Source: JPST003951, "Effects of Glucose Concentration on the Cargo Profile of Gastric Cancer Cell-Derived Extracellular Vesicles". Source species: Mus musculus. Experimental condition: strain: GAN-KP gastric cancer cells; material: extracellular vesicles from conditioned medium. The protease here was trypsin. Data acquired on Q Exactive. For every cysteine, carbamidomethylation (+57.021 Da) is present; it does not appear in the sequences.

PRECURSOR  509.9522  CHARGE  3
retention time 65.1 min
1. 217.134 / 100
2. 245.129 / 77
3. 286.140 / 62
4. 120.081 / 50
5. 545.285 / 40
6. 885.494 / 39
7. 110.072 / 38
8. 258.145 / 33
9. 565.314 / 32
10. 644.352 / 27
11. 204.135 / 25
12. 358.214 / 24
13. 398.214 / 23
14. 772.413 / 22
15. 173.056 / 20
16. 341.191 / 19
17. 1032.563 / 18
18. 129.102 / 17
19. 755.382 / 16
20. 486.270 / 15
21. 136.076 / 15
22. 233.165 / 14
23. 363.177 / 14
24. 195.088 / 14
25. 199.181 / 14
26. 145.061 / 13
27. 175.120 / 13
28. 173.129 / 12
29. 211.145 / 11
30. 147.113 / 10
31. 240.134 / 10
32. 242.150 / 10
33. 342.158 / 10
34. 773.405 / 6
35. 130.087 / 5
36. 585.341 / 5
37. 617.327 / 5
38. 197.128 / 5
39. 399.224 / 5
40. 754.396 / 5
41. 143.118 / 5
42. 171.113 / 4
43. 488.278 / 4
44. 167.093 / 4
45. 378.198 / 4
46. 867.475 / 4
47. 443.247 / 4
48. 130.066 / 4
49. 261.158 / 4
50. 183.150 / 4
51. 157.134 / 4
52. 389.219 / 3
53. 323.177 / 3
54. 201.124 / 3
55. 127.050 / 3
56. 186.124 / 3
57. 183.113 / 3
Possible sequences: {"DGIIPFLQVFGHGK": 0.99}
Mods: none; Formula: C73H110N18O18; Error: +6.7 ppm; Bond coverage: 12 of 13; Protein match: Solute carrier family 12 member 7 (Slc12a7, Q9WVL3); Residues: 536-549; Organism: Mus musculus; Residues whose order the peaks leave open: D1-G2
Assignments: 147.113 (y1) | 204.135 (y2) | 341.191 (y3) | 398.214 (y4) | 545.285 (y5) | 644.352 (y6) | 772.413 (y7) | 885.494 (y8) | 443.247 (y8++) | 1032.563 (y9) | 565.314 (y10++) | 173.056 (b2) | 286.140 (b3) | 399.224 (b4) | 129.102 (y1-H2O) | 130.087 (y1-NH3) | 186.124 (y2-H2O) | 755.382 (y7-NH3) | 378.198 (y7-NH3++) | 145.061 (a2) | 258.145 (a3) | 143.118 (int GI-CO) | 167.093 (int GH-CO) | 171.113 (int GI) | 183.150 (int IP-CO) | 195.088 (int GH) | 211.145 (int IP) | 217.134 (int PF-CO) | 233.165 (int FL-CO) | 242.150 (int LQ) | 245.129 (int PF) | 261.158 (int FL) | 342.158 (int FGH) | 358.214 (int IPF) | 389.219 (int FLQ) | 486.270 (int PFLQ) | 585.341 (int PFLQV) | 110.072 (imm H) | 120.081 (imm F)